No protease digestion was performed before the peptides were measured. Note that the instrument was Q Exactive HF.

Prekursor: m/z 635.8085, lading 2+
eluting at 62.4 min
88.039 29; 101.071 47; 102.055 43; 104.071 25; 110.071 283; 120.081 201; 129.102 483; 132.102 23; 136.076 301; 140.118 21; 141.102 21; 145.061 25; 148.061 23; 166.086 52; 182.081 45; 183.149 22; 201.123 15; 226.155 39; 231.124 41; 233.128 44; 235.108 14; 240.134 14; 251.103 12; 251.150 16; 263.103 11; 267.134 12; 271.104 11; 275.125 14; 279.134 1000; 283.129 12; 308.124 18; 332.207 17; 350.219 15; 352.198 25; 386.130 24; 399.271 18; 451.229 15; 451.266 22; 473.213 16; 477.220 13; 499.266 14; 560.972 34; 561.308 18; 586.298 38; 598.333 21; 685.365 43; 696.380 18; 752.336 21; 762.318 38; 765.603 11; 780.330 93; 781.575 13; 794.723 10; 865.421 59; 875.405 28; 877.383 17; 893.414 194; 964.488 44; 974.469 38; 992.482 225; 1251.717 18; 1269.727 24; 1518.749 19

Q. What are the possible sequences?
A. SGYSFTHIVPY (very high, 99%)

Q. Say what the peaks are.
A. [(182.08, "y1"), (279.13, "y2"), (145.06, "b2"), (308.12, "b3"), (780.33, "b7"), (893.41, "b8"), (992.48, "b9"), (762.32, "b7-H2O"), (875.41, "b8-H2O"), (974.47, "b9-H2O"), (752.34, "a7"), (865.42, "a8"), (964.49, "a9"), (235.11, "internal-SF"), (251.10, "internal-YS"), (251.15, "internal-HI"), (350.22, "internal-HIV"), (352.20, "internal-THI"), (451.27, "internal-THIV"), (473.21, "internal-SFTH"), (499.27, "internal-FTHI"), (110.07, "imm(H)"), (120.08, "imm(F)"), (136.08, "imm(Y)")]

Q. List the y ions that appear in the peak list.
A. y1 and y2.

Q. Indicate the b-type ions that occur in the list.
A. b2, b3, b7, b8 and b9.

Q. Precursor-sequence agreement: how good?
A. The calculated m/z comes out at 635.8088, for an error of -0.4 ppm.

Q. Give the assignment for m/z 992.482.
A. m/z 992.482 is due to b9, that is, the first 9 residues (SGYSFTHIV), charge 1+.